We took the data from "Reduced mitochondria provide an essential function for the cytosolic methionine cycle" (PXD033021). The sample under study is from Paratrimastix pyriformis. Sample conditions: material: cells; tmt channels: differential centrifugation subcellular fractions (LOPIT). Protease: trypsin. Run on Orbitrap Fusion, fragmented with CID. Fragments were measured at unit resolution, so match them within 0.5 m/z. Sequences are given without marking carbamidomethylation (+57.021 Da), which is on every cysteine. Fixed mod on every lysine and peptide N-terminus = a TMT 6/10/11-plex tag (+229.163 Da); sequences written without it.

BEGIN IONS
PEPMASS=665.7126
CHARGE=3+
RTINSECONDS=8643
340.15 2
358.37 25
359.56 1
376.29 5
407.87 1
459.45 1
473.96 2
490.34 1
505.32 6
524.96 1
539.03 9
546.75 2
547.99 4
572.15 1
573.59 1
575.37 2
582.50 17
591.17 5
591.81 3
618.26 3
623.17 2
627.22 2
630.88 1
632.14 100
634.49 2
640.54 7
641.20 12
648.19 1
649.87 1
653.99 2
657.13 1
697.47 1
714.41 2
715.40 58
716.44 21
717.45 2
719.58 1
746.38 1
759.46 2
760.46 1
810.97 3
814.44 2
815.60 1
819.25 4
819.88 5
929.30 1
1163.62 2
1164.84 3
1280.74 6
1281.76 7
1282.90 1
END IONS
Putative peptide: LPDFTGSFSVPLEK, 0.90
Formula: C88[13C]8H149N17[15N]2O26
Share of listed intensity explained: 78%
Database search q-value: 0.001
From protein: Spp2/MOS2 G-patch domain-containing protein (PAPYR_912, A0ABQ8UY36)
Organism: Paratrimastix pyriformis
Neutral mass: 1994.116 Da
Order not fixed by the main ion series: L1-F8
Fragment assignments: b10-H2O 2+ 632.14; y4 715.40; y4 2+ or y1-H2O 358.37; y4 isotope 716.44; b9-H2O 2+ 582.50; b10 2+ 641.20; b8-H2O 2+ 539.03; y2 505.32; b10 1280.74; b9 2+ 591.17; y1 376.29; b8 2+ 547.99; y3 618.26; b9-H2O 1163.62